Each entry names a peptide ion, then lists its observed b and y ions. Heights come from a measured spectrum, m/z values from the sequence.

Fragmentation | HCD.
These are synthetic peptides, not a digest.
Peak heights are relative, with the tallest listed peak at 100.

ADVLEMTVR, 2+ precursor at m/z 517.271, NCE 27
175.119	5	y_1
187.071	15	b_2
274.187	4	y_2
286.140	50	b_3
374.705	4	y_6++
375.235	11	y_3
399.224	7	b_4
424.239	7	y_7++
506.276	37	y_4
528.266	4	b_5
635.318	100	y_5
748.402	83	y_6
847.471	17	y_7
962.498	3	y_8

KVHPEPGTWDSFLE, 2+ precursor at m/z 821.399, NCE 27
148.060	10	y_1
228.171	5	b_2
261.145	48	y_2
365.230	39	b_3
408.213	5	y_3
495.245	4	y_4
516.767	3	b_9++
574.280	18	b_10++
591.325	32	b_5
617.796	42	b_11++
691.330	87	b_12++
745.399	3	b_7
747.872	100	b_13++
796.351	3	y_6
846.447	9	b_8
1032.526	11	b_9
1051.473	18	y_9
1147.553	14	b_10
1234.585	13	b_11
1277.568	13	y_11
1381.654	18	b_12
1414.627	1	y_12

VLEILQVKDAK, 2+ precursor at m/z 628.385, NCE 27
147.113	40	y_1
213.160	80	b_2
218.150	80	y_2
333.177	20	y_3
342.202	70	b_3
455.286	30	b_4
457.787	10	y_8++
461.272	20	y_4
522.308	70	y_9++
560.340	20	y_5
578.850	60	y_10++
688.399	40	y_6
801.483	90	y_7
914.567	50	y_8
1038.619	60	b_9
1043.609	100	y_9

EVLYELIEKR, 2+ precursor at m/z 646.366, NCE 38
175.119	49	y_1
229.118	100	b_2
303.214	72	y_2
329.716	5	y_5++
342.202	16	b_3
394.237	3	y_6++
432.257	21	y_3
475.769	9	y_7++
505.266	2	b_4
532.311	5	y_8++
545.341	28	y_4
658.425	47	y_5
787.467	53	y_6
950.531	60	y_7
1063.615	36	y_8

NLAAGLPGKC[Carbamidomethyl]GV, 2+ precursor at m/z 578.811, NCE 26
175.108	1	y_2
228.134	35	b_2
299.171	25	b_3
335.138	3	y_3
370.208	8	b_4
427.230	9	b_5
463.233	2	y_4
520.255	3	y_5
540.314	13	b_6
617.308	100	y_6
730.392	7	y_7
787.413	22	y_8
858.450	26	y_9
929.487	28	y_10

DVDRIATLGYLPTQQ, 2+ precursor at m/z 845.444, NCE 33
147.076	18	y_1
275.135	23	y_2
376.183	10	y_3
471.256	2	b_9++
473.235	100	y_4
486.231	5	b_4
586.320	15	y_5
599.315	3	b_5
670.352	6	b_6
771.400	5	b_7
772.409	1	b_14++
884.484	9	b_8
941.505	9	b_9
1104.568	25	b_10
1217.652	41	b_11
1415.753	1	b_13

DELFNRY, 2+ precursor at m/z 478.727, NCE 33
182.081	8	y_1
245.077	64	b_2
338.182	5	y_2
356.692	1	y_5++
358.161	4	b_3
452.225	35	y_3
599.294	100	y_4
712.378	72	y_5

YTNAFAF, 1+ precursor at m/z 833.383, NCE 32
166.086	6	y_1
237.123	73	y_2
265.118	59	b_2
379.161	100	b_3
450.198	72	b_4
597.267	9	b_5
668.304	5	b_6

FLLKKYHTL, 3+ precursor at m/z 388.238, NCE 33
132.102	35	y_1
261.160	40	b_2
331.187	2	y_5++
370.208	69	y_3
374.244	2	b_3
395.235	72	y_6++
397.252	3	b_6++
451.777	82	y_7++
465.782	4	b_7++
508.319	35	y_8++
533.272	33	y_4
661.367	100	y_5
789.462	97	y_6
902.546	19	y_7

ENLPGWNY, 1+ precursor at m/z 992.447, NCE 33
244.093	18	b_2
296.124	11	y_2
357.177	5	b_3
482.203	7	y_3
511.251	1	b_5
539.225	3	y_4
636.278	100	y_5
697.330	7	b_6
749.362	11	y_6
811.373	2	b_7

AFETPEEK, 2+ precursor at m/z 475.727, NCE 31
147.113	21	y_1
219.113	59	b_2
251.629	5	y_4++
276.155	29	y_2
348.155	3	b_3
405.198	7	y_3
440.208	2	y_7++
502.251	100	y_4
603.298	64	y_5
732.341	88	y_6
879.409	11	y_7